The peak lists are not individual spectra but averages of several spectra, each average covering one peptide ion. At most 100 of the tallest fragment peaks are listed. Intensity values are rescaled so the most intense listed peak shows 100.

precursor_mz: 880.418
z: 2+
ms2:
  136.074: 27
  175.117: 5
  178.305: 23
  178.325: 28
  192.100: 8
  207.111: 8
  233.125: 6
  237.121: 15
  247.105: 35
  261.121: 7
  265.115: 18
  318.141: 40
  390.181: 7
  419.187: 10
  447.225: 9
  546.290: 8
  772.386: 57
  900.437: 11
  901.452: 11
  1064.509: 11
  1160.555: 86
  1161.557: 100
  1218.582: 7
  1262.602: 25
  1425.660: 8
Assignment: YTAYTPYQPEVSQGR, probability 99%
Modifications: none | Calculated monoisotopic mass: 1758.8213 Da | Explained intensity: 76% | Cleavages seen: 7 of 14 | From protein: Glycine dehydrogenase (decarboxylating) (gcvP, P33195) | Organism: Escherichia coli | Order taken from the database: Y1-T2, A3-T5, P6-Y7, P9-E10, S12-G14
Identified fragments: imm Y 136.074, y1 175.117, internal-PY-CO 233.125, a2 237.121, b2-H2O 247.105, internal-PY 261.121, b2 265.115, b3-H2O 318.141, y4 447.225, y5 546.290, y7 772.386, y8 900.437, y8 isotope 901.452, y10 1160.555, y10 isotope 1161.557

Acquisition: The analysed material came from Escherichia coli. The fragments were produced by HCD.